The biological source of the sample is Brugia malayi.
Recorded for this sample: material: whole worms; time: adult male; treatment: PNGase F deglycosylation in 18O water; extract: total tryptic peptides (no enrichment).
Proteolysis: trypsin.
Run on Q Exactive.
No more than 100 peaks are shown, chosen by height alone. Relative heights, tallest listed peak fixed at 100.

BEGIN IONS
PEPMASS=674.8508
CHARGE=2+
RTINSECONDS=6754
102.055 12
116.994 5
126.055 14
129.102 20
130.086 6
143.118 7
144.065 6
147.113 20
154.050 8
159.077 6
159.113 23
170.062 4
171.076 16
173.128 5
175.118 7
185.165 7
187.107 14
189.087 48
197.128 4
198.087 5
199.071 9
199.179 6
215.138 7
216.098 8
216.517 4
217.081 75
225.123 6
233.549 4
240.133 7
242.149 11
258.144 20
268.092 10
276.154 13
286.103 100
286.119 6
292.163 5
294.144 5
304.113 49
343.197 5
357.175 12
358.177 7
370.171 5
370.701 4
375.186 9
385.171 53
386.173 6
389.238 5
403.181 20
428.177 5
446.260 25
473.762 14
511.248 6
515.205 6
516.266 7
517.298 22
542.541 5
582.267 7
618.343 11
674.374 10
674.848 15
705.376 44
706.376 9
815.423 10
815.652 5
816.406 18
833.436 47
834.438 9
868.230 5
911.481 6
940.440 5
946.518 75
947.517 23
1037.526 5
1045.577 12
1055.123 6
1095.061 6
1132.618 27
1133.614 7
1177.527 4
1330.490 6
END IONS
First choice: SESVIQSTAGIEK
Posterior probability: 99%
PTMs: none; Molecular formula: C56H97N15O23; Theoretical neutral mass: 1347.6882 Da; Mass error: -0.8 ppm; Matched intensity: 78%; Bonds covered: 11 of 12; Organism: Brugia malayi; Measured neutral mass: 1347.687 Da
Identified fragments: y1 at 147.113; y2 at 276.154; y3 at 389.238; y4 at 446.260; y5 at 517.298; y6 at 618.343; y7 at 705.376; y8 at 833.436; y9 at 946.518; y9(2+) at 473.762; y10 at 1045.577; y11 at 1132.618; b2 at 217.081; b3 at 304.113; b4 at 403.181; b5 at 516.266; y1-H2O at 129.102; y1-NH3 at 130.086; y2-H2O at 258.144; y8-H2O at 815.423; y8-NH3 at 816.406; b2-H2O at 199.071; b3-H2O at 286.103; b4-H2O at 385.171; a2 at 189.087; a4 at 375.186; parent(2+) at 674.848; internal SV-CO at 159.113; internal SV at 187.107; internal QS-H2O at 198.087; internal QS at 216.098; internal IQ at 242.149; internal TAGI at 343.197; immonium E at 102.055; b4-H2O M+1 at 386.173; y7 M+1 at 706.376; y8 M+1 at 834.438; y9 M+1 at 947.517; y11 M+1 at 1133.614